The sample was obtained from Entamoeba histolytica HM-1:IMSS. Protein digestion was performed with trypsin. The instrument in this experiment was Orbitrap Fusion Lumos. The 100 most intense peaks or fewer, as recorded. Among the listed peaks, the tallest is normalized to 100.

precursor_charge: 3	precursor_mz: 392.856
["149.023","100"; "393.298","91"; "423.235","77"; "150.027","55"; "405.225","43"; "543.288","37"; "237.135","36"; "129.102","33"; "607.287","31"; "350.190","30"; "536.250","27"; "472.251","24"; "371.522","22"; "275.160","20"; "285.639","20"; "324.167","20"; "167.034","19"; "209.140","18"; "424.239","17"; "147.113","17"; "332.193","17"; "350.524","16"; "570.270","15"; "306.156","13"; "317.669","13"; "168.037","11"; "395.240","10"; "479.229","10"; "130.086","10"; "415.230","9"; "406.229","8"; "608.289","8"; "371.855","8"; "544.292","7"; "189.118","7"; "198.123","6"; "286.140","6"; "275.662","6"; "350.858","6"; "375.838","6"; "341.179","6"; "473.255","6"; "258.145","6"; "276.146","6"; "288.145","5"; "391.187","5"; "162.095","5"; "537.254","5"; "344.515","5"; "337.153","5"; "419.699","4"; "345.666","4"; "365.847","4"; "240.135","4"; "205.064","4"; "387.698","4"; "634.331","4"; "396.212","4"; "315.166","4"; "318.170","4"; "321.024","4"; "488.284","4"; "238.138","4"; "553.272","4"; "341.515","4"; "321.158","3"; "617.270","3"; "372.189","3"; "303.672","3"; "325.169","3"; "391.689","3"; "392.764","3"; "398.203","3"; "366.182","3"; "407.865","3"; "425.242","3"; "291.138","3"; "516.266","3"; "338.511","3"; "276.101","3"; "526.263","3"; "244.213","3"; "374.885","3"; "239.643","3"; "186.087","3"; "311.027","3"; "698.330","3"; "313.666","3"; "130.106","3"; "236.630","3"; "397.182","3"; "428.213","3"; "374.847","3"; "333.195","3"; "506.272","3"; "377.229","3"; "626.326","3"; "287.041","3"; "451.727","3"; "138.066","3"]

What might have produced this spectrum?
HVSVM[+15.9949]AGM[+15.9949]GQK
Estimated confidence: 0.99
Other candidates: n/a

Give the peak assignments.
129.102 [y1-H2O], 130.086 [y1-NH3], 130.106 [y1-H2O+i], 147.113 [y1], 186.087 [internal GQ], 205.064 [internal GM[+15.9949]], 209.140 [a2], 237.135 [b2], 238.138 [b2+i], 258.145 [y2-NH3], 276.101 [internal M[+15.9949]AG], 285.639 [b5^2], 286.140 [b5^2+i], 306.156 [b3-H2O], 315.166 [y3-NH3], 321.158 [b6^2], 324.167 [b3], 325.169 [b3+i], 332.193 [y3], 333.195 [y3+i], 371.522 [parent-CH4SO^3], 371.855 [parent-CH4SO^3+i], 372.189 [parent-CH4SO^3+2i], 395.240 [a4], 405.225 [b4-H2O], 406.229 [b4-H2O+i], 415.230 [y4-CH4SO], 423.235 [b4], 424.239 [b4+i], 425.242 [b4+2i], 472.251 [y5-CH4SO], 473.255 [y5-CH4SO+i], 479.229 [y4], 506.272 [b5-CH4SO], 536.250 [y5], 537.254 [y5+i], 543.288 [y6-CH4SO], 544.292 [y6-CH4SO+i], 570.270 [b5], 607.287 [y6], 608.289 [y6+i], 634.331 [b7-CH4SO], 698.330 [b7]

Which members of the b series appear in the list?
b2, b3, b4, b5, b6 and b7.

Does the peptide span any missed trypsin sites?
None were missed.

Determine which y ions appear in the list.
y1, y3, y4, y5 and y6.

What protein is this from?
Actin (EHI_107290, P11426), residues 41 to 51 (not unique: other genes encoding it, 1).